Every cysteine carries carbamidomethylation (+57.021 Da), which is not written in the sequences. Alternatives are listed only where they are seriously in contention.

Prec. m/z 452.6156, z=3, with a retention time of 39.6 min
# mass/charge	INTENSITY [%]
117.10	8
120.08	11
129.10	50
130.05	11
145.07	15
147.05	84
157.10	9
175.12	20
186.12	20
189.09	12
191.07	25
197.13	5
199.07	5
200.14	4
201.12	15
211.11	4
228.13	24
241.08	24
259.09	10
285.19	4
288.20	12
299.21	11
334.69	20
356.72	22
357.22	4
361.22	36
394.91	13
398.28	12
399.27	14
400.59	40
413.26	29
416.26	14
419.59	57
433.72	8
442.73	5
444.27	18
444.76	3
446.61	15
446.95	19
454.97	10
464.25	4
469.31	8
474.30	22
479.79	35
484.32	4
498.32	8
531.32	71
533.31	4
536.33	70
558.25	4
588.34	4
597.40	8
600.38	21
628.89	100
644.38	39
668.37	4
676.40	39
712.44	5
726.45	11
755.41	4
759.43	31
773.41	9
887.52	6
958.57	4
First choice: VGKLAKDLGLSVR (0.99)
Modified residues: none; Molecular formula: C60H110N18O17; Calculated mass: 1354.8296 Da; Cleavages seen: 11 of 12; From protein: Protocadherin gamma-B1 (PCDHGB1, Q9Y5G3); Residues: 45-57; Order not fixed by the main ion series: S11-V12
Labelled peaks:
- a2+, 129.10
- b2+, 157.10
- y1+, 175.12
- int GK, 186.12
- int AK, 200.14
- int LS, 201.12
- b3+, 285.19
- b6++, 299.21
- b7++, 356.72
- int KDL, 357.22
- y3+, 361.22
- b4+, 398.28
- y11+++, 400.59
- b8++, 413.26
- y12+++, 419.59
- y8++, 444.27
- p-H2O+++, 446.61
- p-NH3+++, 446.95
- b5+, 469.31
- y4+, 474.30
- y9++, 479.79
- b10++, 498.32
- y5+, 531.32
- y10++, 536.33
- b6+, 597.40
- y11++, 600.38
- y12++, 628.89
- b7+, 712.44
- y7+, 759.43
- y8+, 887.52
- y9+, 958.57

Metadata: Sampled organism(s): Homo sapiens. The protein sample was treated with trypsin for digestion. Which fragmentation method? HCD.